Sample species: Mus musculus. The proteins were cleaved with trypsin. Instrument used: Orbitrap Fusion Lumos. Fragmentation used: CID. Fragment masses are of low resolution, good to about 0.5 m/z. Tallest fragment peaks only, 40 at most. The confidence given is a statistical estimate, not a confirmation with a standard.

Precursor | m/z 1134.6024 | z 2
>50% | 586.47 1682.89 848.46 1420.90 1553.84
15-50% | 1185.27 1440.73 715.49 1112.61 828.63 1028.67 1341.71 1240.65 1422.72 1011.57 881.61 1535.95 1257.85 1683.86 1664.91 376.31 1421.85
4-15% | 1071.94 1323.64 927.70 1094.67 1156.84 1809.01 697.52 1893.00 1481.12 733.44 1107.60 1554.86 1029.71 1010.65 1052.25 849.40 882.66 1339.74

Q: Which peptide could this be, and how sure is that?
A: [+229.1629]-TEGSEDYTGATVIEPLK[+229.1629]
Probability correct: 0.99

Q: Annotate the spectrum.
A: {"y_3": 586.47, "b_14": 1682.89, "b_6": 848.46, "y_11": 1420.90, "b_13": 1553.84, "b_12": 1440.73, "y_4": 715.49, "b_8": 1112.61, "y_5": 828.63, "y_7": 1028.67, "b_11": 1341.71, "b_10": 1240.65, "b_12-H2O": 1422.72, "b_7": 1011.57, "y_12": 1535.95, "y_10": 1257.85, "b_14 isotope": 1683.86, "y_13 or b_14-H2O": 1664.91, "y_1": 376.31, "y_11 isotope": 1421.85, "b_11-H2O": 1323.64, "y_6": 927.70, "b_8-H2O": 1094.67, "y_9": 1156.84, "y_15": 1809.01, "y_4-H2O": 697.52, "b_16": 1893.00, "b_5": 733.44, "b_13 isotope": 1554.86, "y_7 isotope": 1029.71, "y_7-H2O": 1010.65, "b_6 isotope": 849.40}

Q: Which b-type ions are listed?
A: b5, b6, b7, b8, b10, b11, b12, b13, b14 and b16.